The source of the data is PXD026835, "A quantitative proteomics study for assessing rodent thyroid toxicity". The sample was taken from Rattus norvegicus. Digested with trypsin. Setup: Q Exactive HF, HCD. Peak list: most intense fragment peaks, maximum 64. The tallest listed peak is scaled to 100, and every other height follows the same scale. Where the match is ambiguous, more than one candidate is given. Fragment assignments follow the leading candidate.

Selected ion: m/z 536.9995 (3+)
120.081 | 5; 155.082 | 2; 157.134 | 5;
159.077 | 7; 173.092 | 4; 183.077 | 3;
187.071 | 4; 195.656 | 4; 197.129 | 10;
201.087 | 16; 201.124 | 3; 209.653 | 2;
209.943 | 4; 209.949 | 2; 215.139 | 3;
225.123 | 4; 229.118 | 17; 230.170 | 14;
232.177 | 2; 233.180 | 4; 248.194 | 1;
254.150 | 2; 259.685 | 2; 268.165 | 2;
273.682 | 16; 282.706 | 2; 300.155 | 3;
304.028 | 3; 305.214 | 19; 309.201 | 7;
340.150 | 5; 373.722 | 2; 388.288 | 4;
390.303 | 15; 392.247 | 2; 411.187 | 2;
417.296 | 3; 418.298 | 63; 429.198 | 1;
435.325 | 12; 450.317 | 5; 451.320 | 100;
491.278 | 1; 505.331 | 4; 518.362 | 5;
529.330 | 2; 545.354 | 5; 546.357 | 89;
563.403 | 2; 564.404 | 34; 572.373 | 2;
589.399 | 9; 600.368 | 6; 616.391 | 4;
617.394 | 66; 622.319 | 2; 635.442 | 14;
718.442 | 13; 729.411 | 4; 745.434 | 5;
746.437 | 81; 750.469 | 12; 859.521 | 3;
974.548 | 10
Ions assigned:
ion	m/z
int(DA-CO)	159.077
int(AE-CO)	173.092
int(AE-H2O)	183.077
int(DA)	187.071
int(AE)	201.087
int(ID-CO)	201.124
int(ID)	229.118
y2²⁺	282.706
int(IDA)	300.155
intact tag	305.214
a1	390.303
b1	418.298
int(AEID)	429.198
y1	451.320
a2	518.362
b2-NH3	529.330
b2	546.357
y2	564.404
a3	589.399
b3-NH3	600.368
b3	617.394
y3	635.442
a4	718.442
b4-NH3	729.411
b4	746.437
y4	750.469
b5	859.521
b6	974.548
Candidates: {"[TMTpro]-LQAEIDALK[TMTpro]": "confident"}
Modifications: a TMTpro tag on the N-terminus and a TMTpro tag on K9 | Chemical formula: C60[13C]14H127N13[15N]4O21 | Error: +1.4 ppm | Intensity explained: 79% | Neutral mass: 1607.977 Da